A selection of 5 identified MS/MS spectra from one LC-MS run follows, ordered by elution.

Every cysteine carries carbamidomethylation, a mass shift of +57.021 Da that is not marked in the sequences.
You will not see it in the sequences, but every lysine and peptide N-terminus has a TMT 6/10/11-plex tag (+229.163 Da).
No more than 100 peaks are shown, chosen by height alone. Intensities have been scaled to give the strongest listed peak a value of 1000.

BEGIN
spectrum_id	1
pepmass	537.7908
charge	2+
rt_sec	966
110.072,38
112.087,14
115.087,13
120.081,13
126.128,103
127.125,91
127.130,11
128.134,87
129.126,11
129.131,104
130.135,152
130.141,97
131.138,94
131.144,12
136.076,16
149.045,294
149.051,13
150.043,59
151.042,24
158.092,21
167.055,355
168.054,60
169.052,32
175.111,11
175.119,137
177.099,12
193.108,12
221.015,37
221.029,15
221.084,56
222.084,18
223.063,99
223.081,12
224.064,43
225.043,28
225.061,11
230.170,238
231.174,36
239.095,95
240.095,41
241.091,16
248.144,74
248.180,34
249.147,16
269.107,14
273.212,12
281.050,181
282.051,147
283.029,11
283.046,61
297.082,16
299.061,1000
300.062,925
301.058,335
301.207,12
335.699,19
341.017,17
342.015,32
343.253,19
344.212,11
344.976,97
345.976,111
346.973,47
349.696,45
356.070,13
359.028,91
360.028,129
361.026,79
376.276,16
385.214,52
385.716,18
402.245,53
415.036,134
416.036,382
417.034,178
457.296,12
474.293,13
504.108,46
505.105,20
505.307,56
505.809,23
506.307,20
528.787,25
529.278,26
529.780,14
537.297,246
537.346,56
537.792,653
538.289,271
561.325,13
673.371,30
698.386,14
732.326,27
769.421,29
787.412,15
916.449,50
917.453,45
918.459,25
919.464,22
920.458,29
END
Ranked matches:
* LMSHAMR (prob. 90%)
Modifications: only the fixed ones; Calculated monoisotopic mass: 1073.5677 Da; Error: -0.6 ppm; Share of listed intensity explained: 28%; Cleavages seen: 6 of 6; Taxon: Oceanidesulfovibrio marinus; Residues the ladder does not order: none
Peak assignments: 110.07 imm. H; 112.09 imm. R-NH3; 126.13 tag reporter; 127.13 tag reporter; 127.13 tag reporter; 128.13 tag reporter; 129.13 tag reporter; 129.13 tag reporter; 130.14 tag reporter; 130.14 tag reporter; 131.14 tag reporter; 131.14 tag reporter; 158.09 y1-NH3+; 175.12 y1+; 230.17 whole tag; 231.17 whole tag isotope; 343.25 b1+; 349.70 b4++; 385.21 b5++; 385.72 b5++ isotope; 474.29 b2+; 528.79 precursor-H2O++; 529.28 precursor-NH3++; 529.78 precursor-NH3++ isotope; 537.79 precursor++; 538.29 precursor++ isotope; 561.33 b3+; 698.39 b4+; 732.33 y6+; 769.42 b5+

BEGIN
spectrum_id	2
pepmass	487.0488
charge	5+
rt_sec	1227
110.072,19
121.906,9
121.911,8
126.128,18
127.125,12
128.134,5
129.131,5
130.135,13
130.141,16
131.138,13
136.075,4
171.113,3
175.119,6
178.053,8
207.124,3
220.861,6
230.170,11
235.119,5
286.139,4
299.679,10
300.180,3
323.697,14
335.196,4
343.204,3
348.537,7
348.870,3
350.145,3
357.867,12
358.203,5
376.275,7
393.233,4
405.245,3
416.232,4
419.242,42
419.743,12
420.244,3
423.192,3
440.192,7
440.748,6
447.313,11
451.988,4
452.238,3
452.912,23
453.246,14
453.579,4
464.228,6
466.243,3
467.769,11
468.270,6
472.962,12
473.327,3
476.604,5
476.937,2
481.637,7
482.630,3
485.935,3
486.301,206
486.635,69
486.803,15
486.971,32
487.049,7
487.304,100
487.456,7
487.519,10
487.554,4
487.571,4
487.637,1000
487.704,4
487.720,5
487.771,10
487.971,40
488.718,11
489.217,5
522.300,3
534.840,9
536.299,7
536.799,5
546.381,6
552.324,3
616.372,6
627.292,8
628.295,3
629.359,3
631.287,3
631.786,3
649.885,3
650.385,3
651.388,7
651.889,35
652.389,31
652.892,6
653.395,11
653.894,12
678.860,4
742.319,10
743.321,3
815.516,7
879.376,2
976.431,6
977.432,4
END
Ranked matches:
* RPDAPAPHVADVPHDYGTMR (prob. 99%)
Modifications: only the fixed ones; Calculated monoisotopic mass: 2430.2066 Da; Error: +0.4 ppm; Share of listed intensity explained: 18%; Cleavages seen: 13 of 19; Residues the ladder does not order: R1-D3, P5-A6, A10-D11, G17-M19
Peak assignments: 110.07 imm. H; 126.13 tag reporter; 127.13 tag reporter; 128.13 tag reporter; 129.13 tag reporter; 130.14 tag reporter; 130.14 tag reporter; 131.14 tag reporter; 136.08 imm. Y; 171.11 internal VA; 175.12 y1+; 207.12 internal PH-CO; 230.17 whole tag; 235.12 internal PH; 286.14 internal VAD; 299.68 b3++; 300.18 b3++ isotope; 335.20 b4++; 350.15 internal PHD; 357.87 b8+++; 358.20 b8+++ isotope; 419.24 b6++; 419.74 b6++ isotope; 420.24 b6++ 2nd isotope; 440.19 y7++; 452.91 b11+++; 453.25 b11+++ isotope; 453.58 b11+++ 2nd isotope; 464.23 y4+; 467.77 b7++; 468.27 b7++ isotope; 487.05 precursor^5; 488.72 y8++; 489.22 y8++ isotope; 536.30 b8++; 536.80 b8++ isotope; 627.29 y5+; 628.30 y5+ isotope; 631.29 y11++; 631.79 y11++ isotope; 678.86 b11++; 742.32 y6+; 743.32 y6+ isotope; 879.38 y7+; 976.43 y8+; 977.43 y8+ isotope

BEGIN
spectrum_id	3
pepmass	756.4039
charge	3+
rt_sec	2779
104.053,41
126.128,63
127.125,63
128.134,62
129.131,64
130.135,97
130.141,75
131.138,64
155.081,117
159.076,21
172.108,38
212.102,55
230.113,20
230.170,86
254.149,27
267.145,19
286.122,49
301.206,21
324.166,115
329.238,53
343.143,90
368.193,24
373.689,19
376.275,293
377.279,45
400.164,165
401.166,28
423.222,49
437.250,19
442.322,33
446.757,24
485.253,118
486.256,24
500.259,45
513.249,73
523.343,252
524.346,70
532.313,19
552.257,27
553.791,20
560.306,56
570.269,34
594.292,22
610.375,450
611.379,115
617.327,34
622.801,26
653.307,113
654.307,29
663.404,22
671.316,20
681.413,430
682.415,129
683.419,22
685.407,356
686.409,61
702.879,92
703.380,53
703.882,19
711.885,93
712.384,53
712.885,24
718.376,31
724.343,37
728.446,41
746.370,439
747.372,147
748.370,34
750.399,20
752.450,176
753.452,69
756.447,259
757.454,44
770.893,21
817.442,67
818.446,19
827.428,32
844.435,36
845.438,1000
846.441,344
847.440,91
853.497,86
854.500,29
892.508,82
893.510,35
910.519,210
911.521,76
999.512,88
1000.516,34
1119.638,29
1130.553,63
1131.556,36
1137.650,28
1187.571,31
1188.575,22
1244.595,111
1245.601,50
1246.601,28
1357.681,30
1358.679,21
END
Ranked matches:
* ACVGEVPGMGGLGTAASFK (prob. 99%)
Modifications: only the fixed ones; Calculated monoisotopic mass: 2266.1856 Da; Error: +1.9 ppm; Share of listed intensity explained: 81%; Cleavages seen: 16 of 18; Taxon: Oceanidesulfovibrio marinus; Residues the ladder does not order: C2-V3, P7-G8
Peak assignments: 104.05 imm. M; 126.13 tag reporter; 127.13 tag reporter; 128.13 tag reporter; 129.13 tag reporter; 130.14 tag reporter; 130.14 tag reporter; 131.14 tag reporter; 155.08 internal PG; 159.08 internal GT; 212.10 internal GTA-H2O; 230.11 internal GTA; 230.17 whole tag; 254.15 internal VPG; 286.12 internal PGM; 301.21 b1+; 343.14 internal PGMG; 376.28 y1+; 377.28 y1+ isotope; 400.16 internal PGMGG; 401.17 internal PGMGG isotope; 446.76 y7-H2O++; 513.25 internal PGMGGL; 523.34 y2+; 524.35 y2+ isotope; 532.31 a3+; 560.31 b3+; 610.38 y3+; 611.38 y3+ isotope; 617.33 b4+; 663.40 y4-H2O+; 681.41 y4+; 682.42 y4+ isotope; 683.42 y4+ 2nd isotope; 702.88 y13-H2O++; 703.38 y13-H2O++ isotope; 703.88 y13-H2O++ 2nd isotope; 711.89 y13++; 712.38 y13++ isotope; 712.89 y13++ 2nd isotope; 718.38 a5+; 746.37 b5+; 747.37 b5+ isotope; 748.37 b5+ 2nd isotope; 750.40 precursor-H2O+++; 752.45 y5+; 753.45 y5+ isotope; 817.44 a6+; 818.45 a6+ isotope; 827.43 b6-H2O+; 845.44 b6+; 846.44 b6+ isotope; 847.44 b6+ 2nd isotope; 853.50 y6+; 854.50 y6+ isotope; 892.51 y7-H2O+; 893.51 y7-H2O+ isotope; 910.52 y7+; 911.52 y7+ isotope; 999.51 b8+; 1000.52 b8+ isotope; 1119.64 y10-H2O+; 1130.55 b9+; 1131.56 b9+ isotope; 1137.65 y10+; 1187.57 b10+; 1188.58 b10+ isotope; 1244.60 b11+; 1245.60 b11+ isotope; 1246.60 b11+ 2nd isotope; 1357.68 b12+; 1358.68 b12+ isotope

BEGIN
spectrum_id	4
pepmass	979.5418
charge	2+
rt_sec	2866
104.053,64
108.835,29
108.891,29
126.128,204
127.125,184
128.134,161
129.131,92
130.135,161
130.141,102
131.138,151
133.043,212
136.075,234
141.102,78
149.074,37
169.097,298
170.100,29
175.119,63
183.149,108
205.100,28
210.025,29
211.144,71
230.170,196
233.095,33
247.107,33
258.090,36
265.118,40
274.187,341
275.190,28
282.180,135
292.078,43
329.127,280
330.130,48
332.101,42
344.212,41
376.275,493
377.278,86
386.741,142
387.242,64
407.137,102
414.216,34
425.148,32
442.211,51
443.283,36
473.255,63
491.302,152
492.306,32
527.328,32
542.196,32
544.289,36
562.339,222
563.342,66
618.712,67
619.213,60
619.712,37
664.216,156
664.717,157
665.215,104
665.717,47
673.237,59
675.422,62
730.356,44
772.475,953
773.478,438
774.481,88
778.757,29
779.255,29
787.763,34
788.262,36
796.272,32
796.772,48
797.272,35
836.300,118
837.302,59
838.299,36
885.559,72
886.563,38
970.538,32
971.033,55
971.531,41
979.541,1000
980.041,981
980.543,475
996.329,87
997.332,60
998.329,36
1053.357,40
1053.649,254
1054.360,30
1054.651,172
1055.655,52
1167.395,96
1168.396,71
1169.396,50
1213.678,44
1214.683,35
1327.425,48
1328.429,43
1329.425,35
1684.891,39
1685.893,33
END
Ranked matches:
* NEAGELTGILTIQDVR (prob. 90%)
Modifications: only the fixed ones; Calculated monoisotopic mass: 1957.0683 Da; Error: +0.4 ppm; Share of listed intensity explained: 38%; Cleavages seen: 6 of 15; Taxon: Oceanidesulfovibrio marinus; Residues the ladder does not order: G4-E5, L6-D14
Peak assignments: 126.13 tag reporter; 127.13 tag reporter; 128.13 tag reporter; 129.13 tag reporter; 130.14 tag reporter; 130.14 tag reporter; 131.14 tag reporter; 175.12 y1+; 230.17 whole tag; 274.19 y2+; 275.19 y2+ isotope; 344.21 b1+; 473.26 b2+; 544.29 b3+; 730.36 b5+; 970.54 precursor-H2O++; 971.03 precursor-NH3++; 971.53 precursor-NH3++ isotope; 979.54 precursor++; 980.04 precursor++ isotope; 980.54 precursor++ 2nd isotope; 1684.89 b14+; 1685.89 b14+ isotope

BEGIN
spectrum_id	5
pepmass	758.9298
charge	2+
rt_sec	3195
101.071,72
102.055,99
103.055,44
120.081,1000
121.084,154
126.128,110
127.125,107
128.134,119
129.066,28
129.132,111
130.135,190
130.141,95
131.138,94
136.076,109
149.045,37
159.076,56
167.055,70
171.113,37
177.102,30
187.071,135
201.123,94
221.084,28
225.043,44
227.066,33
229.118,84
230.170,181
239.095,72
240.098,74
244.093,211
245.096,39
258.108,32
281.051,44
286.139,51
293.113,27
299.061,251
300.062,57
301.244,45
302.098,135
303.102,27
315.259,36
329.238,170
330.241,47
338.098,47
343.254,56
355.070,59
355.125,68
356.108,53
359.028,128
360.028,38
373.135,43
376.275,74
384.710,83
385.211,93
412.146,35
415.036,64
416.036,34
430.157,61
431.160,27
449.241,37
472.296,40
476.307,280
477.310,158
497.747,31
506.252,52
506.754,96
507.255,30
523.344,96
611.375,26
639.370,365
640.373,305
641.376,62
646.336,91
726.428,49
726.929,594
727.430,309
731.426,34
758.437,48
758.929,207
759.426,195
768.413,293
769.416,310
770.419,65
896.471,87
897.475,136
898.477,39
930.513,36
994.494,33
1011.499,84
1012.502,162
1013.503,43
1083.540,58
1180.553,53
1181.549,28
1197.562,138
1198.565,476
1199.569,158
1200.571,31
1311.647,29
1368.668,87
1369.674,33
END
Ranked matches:
* IEFLM(+15.99)DFK (prob. 99%)
Modifications: oxidation on M5; Calculated monoisotopic mass: 1515.8413 Da; Error: +2.5 ppm; Share of listed intensity explained: 36%; Cleavages seen: 4 of 7; Taxon: Oceanidesulfovibrio marinus; Residues the ladder does not order: F3-D6
Peak assignments: 102.06 imm. E; 120.08 imm. F; 121.08 imm. F isotope; 126.13 tag reporter; 127.13 tag reporter; 128.13 tag reporter; 129.13 tag reporter; 130.14 tag reporter; 130.14 tag reporter; 131.14 tag reporter; 230.17 whole tag; 315.26 a1+; 343.25 b1+; 376.28 y1+; 472.30 b2+; 523.34 y2+; 726.93 precursor-CH4SO++; 727.43 precursor-CH4SO++ isotope; 758.93 precursor++; 759.43 precursor++ isotope; 930.51 b6-CH4SO+

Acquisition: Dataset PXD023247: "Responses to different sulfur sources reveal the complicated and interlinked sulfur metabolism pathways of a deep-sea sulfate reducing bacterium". organism=Oceanidesulfovibrio marinus. Conditions of this sample: run type: fraction series; strain: CS1; material: cells. Digestion: trypsin. Fragmentation by HCD; spectra measured on Q Exactive Plus.